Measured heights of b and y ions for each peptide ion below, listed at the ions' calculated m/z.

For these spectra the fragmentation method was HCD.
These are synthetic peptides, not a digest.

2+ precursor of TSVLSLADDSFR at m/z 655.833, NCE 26
[
175.119   2% [y_1]
189.087   10% [b_2]
288.155   29% [b_3]
322.187   2% [y_2]
401.239   11% [b_4]
409.219   6% [y_3]
455.717   1% [y_8 2+]
488.271   5% [b_5]
512.259   4% [y_9 2+]
524.246   7% [y_4]
561.793   4% [y_10 2+]
601.356   3% [b_6]
639.273   24% [y_5]
710.310   59% [y_6]
823.394   35% [y_7]
910.427   100% [y_8]
1023.511   49% [y_9]
1122.579   8% [y_10]
]

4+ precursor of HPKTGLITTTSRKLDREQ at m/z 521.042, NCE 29
[
147.076   8% [y_1]
235.119   4% [b_2]
317.687   5% [b_6 2+]
374.229   6% [b_7 2+]
411.890   3% [y_10 3+]
424.753   2% [b_8 2+]
432.220   3% [y_3]
445.572   8% [y_11 3+]
483.267   4% [y_12 3+]
516.283   3% [y_8 2+]
521.283   100% [b_5]
566.807   12% [y_9 2+]
616.350   6% [y_16 3+]
617.331   35% [y_10 2+]
634.367   12% [b_6]
648.701   20% [y_17 3+]
667.855   83% [y_11 2+]
724.397   14% [y_12 2+]
747.451   2% [b_7]
809.450   2% [y_14 2+]
859.973   7% [y_15 2+]
]

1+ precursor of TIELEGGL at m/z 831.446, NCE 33
[
132.102   6% [y_1]
189.123   9% [y_2]
215.139   76% [b_2]
246.145   10% [y_3]
344.182   100% [b_3]
375.187   11% [y_4]
457.266   19% [b_4]
488.271   10% [y_5]
586.308   4% [b_5]
617.314   3% [y_6]
700.351   2% [b_7]
]

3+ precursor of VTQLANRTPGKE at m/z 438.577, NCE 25
[
148.060   3% [y_1]
201.123   23% [b_2]
276.155   2% [y_2]
329.182   2% [b_3]
401.214   4% [y_7 2+]
430.230   8% [y_4]
436.733   20% [y_8 2+]
493.275   39% [y_9 2+]
531.277   2% [y_5]
557.304   72% [y_10 2+]
583.836   1% [b_11 2+]
607.828   100% [y_11 2+]
687.378   1% [y_6]
801.421   4% [y_7]
872.458   9% [y_8]
985.543   7% [y_9]
]

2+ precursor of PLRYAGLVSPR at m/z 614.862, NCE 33
[
175.119   46% [y_1]
211.144   21% [b_2]
272.172   33% [y_2]
359.204   17% [y_3]
367.245   43% [b_3]
435.763   6% [b_8 2+]
458.272   13% [y_4]
479.279   7% [b_9 2+]
509.793   31% [y_9 2+]
530.309   7% [b_4]
566.335   21% [y_10 2+]
601.346   9% [b_5]
628.378   43% [y_6]
658.367   8% [b_6]
699.415   42% [y_7]
771.451   34% [b_7]
862.478   100% [y_8]
870.520   51% [b_8]
957.552   58% [b_9]
1054.604   6% [b_10]
]

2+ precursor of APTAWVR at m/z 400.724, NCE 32
[
169.097   12% [b_2]
175.119   20% [y_1]
270.145   5% [b_3]
274.187   8% [y_2]
365.206   29% [y_6 2+]
460.267   25% [y_3]
531.304   52% [y_4]
632.352   100% [y_5]
729.404   13% [y_6]
]

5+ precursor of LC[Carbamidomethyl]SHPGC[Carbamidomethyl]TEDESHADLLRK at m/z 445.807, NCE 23
[
147.113   7% [y_1]
265.195   36% [y_4 2+]
274.122   14% [b_2]
284.840   5% [y_7 3+]
303.214   2% [y_2]
313.851   14% [y_8 3+]
356.865   5% [y_9 3+]
358.227   5% [y_6 2+]
395.207   7% [y_10 3+]
406.663   2% [b_7 2+]
416.298   5% [y_3]
426.756   17% [y_7 2+]
457.186   7% [b_8 2+]
470.272   29% [y_8 2+]
471.904   5% [y_12 3+]
498.213   24% [b_4]
521.708   5% [b_9 2+]
529.382   5% [y_4]
534.793   21% [y_9 2+]
566.216   16% [b_15 3+]
576.605   40% [y_15 3+]
579.221   9% [b_10 2+]
592.307   100% [y_10 2+]
644.409   2% [y_5]
651.302   2% [y_17 3+]
656.828   24% [y_11 2+]
707.352   12% [y_12 2+]
715.446   7% [y_6]
]

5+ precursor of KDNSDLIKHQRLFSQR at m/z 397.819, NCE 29
[
175.119   9% [y_1]
244.129   5% [b_2]
303.178   3% [y_2]
357.865   14% [y_8 3+]
358.172   8% [b_3]
390.210   7% [y_3]
400.563   21% [y_9 3+]
403.735   6% [y_6 2+]
438.258   43% [y_10 3+]
445.204   7% [b_4]
467.764   27% [y_7 2+]
475.953   44% [y_11 3+]
514.295   26% [y_12 3+]
536.294   100% [y_8 2+]
543.306   4% [y_13 3+]
560.231   12% [b_5]
600.341   68% [y_9 2+]
650.362   3% [y_5]
656.883   18% [y_10 2+]
673.315   1% [b_6]
]

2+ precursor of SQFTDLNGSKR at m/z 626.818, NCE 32
[
175.119   32% [y_1]
216.098   100% [b_2]
363.166   12% [b_3]
395.214   2% [y_7 2+]
445.738   4% [y_8 2+]
447.267   14% [y_4]
464.214   4% [b_4]
519.272   22% [y_9 2+]
561.310   25% [y_5]
579.241   4% [b_5]
583.302   4% [y_10 2+]
674.394   33% [y_6]
789.421   36% [y_7]
863.389   2% [b_8]
890.469   64% [y_8]
1037.537   83% [y_9]
1078.516   2% [b_10]
]